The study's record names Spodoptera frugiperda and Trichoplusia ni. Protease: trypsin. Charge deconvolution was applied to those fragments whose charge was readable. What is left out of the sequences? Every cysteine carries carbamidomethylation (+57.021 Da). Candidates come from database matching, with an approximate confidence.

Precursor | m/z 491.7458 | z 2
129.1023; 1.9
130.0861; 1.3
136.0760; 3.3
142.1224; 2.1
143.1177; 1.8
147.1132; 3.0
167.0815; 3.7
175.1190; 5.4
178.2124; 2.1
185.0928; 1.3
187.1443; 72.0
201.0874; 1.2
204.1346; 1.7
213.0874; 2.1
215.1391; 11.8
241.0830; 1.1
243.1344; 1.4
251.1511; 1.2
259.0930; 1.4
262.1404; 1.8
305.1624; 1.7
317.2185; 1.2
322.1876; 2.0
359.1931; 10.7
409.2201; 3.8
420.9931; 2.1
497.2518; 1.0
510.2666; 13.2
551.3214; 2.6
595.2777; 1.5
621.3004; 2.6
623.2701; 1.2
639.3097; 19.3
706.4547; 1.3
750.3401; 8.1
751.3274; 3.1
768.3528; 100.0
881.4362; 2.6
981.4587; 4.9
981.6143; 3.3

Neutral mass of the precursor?
981.477 Da, the result of (m/z minus 1.00728) times 2.

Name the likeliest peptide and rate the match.
TIEETSFR (99%)

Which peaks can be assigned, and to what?
* 768.3528 = y6+
* 187.1443 = a2+
* 639.3097 = y5+
* 510.2666 = y4+
* 215.1391 = b2+
* 750.3401 = y6-H2O+
* 175.1190 = y1+
* 409.2201 = y3+
* 751.3274 = y6-NH3+
* 881.4362 = y7+
* 621.3004 = y5-H2O+
* 322.1876 = y2+
* 305.1624 = y2-NH3+
* 259.0930 = int EE
* 243.1344 = int IE
* 241.0830 = int EE-H2O

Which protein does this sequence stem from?
Nardilysin isoform X1 (LOC118274568, A0A9R0EWH1, Spodoptera frugiperda), residues 522 to 529 (shared; other genes: 2).

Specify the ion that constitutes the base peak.
m/z 768.3528 is identified as y6+, representing the last 6 residues (EETSFR), charge 1+.

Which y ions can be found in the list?
y1, y2, y3, y4, y5, y6 and y7.